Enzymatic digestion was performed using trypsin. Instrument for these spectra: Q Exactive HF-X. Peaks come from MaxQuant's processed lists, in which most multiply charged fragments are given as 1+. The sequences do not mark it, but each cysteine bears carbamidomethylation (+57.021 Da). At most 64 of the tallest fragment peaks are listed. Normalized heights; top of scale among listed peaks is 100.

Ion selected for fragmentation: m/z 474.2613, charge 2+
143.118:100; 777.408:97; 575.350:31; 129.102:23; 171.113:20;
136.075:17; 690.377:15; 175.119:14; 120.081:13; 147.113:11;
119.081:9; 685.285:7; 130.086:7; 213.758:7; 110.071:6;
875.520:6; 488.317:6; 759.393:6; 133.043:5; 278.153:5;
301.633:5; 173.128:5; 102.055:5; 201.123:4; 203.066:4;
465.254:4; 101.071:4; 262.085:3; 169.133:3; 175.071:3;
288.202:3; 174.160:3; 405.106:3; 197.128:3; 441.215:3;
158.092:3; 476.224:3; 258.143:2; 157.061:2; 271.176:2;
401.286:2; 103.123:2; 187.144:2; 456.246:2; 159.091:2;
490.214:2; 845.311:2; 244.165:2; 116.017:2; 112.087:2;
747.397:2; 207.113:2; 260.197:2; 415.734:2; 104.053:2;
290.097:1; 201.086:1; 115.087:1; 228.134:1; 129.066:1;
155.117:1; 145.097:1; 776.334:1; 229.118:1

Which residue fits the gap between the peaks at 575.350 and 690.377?
Gap: 115.027 | Match: aspartate (D) | Residue mass: 115.027

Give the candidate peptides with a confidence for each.
GISDSSLLR
Conf.: confident
Other candidates: n/a

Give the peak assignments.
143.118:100 a2; 777.408:97 y7; 575.350:31 y5; 129.102:23 ?; 171.113:20 b2;
136.075:17 ?; 690.377:15 y6; 175.119:14 y1; 120.081:13 ?; 147.113:11 ?;
119.081:9 ?; 685.285:7 ?; 130.086:7 ?; 213.758:7 ?; 110.071:6 ?;
875.520:6 ?; 488.317:6 y4; 759.393:6 y7-H2O; 133.043:5 ?; 278.153:5 ?;
301.633:5 ?; 173.128:5 internal IS-CO; 102.055:5 ?; 201.123:4 internal IS; 203.066:4 internal SD;
465.254:4 precursor-H2O^2; 101.071:4 ?; 262.085:3 ?; 169.133:3 ?; 175.071:3 internal SS;
288.202:3 y2; 174.160:3 ?; 405.106:3 ?; 197.128:3 ?; 441.215:3 ?;
158.092:3 y1-NH3; 476.224:3 ?; 258.143:2 b3; 157.061:2 internal SS-H2O; 271.176:2 y2-NH3;
401.286:2 y3; 103.123:2 ?; 187.144:2 ?; 456.246:2 ?; 159.091:2 ?;
490.214:2 ?; 845.311:2 ?; 244.165:2 ?; 116.017:2 ?; 112.087:2 imm R-NH3;
747.397:2 ?; 207.113:2 ?; 260.197:2 ?; 415.734:2 ?; 104.053:2 ?;
290.097:1 internal SDS; 201.086:1 ?; 115.087:1 ?; 228.134:1 ?; 129.066:1 ?;
155.117:1 ?; 145.097:1 ?; 776.334:1 ?; 229.118:1 ?

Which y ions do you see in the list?
y1, y2, y3, y4, y5, y6 and y7.

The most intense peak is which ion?
The identity of the m/z 143.118 peak is a2: the first 2 residues (GI), charge 1+, minus CO.

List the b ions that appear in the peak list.
b2 and b3.